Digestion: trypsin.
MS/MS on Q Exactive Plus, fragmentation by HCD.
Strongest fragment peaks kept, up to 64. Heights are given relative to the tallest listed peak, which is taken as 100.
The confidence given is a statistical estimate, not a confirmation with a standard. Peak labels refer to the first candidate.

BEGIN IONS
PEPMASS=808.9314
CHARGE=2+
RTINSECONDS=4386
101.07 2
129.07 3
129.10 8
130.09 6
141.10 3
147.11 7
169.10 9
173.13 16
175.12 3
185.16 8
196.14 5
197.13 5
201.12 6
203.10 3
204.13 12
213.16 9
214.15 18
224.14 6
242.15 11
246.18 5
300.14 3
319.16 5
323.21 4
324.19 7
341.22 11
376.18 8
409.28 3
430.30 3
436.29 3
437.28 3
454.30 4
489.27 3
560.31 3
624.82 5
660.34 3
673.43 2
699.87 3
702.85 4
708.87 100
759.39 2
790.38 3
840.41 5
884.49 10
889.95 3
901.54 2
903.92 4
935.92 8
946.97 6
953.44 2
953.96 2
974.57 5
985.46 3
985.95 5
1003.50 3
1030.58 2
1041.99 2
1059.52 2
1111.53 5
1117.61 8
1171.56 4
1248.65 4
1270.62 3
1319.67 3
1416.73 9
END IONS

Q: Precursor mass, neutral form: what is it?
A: 1615.848 Da, i.e. (m/z − 1.00728) × 2.

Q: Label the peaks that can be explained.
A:
129.10	y(1)-H2O
130.09	y(1)-NH3
141.10	PA-CO internal
147.11	y(1)
169.10	PA internal
173.13	a(2)
185.16	LV-CO internal
197.13	VP internal
201.12	b(2)
213.16	LV internal
246.18	y(2)
300.14	PAM internal
430.30	y(4)
624.82	y(11)²⁺
660.34	y(12)²⁺
673.43	y(6)
699.87	y(13)-H2O²⁺
708.87	y(13)²⁺
901.54	y(8)
1030.58	y(9)
1117.61	y(10)
1248.65	y(11)
1319.67	y(12)
1416.73	y(13)

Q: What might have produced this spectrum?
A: TVPAMSEEVKDALVK (confidence 99%)

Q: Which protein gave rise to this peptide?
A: S1 motif domain-containing protein (AXG93_3384s1210, A0A176WEU9), residues 176 to 190.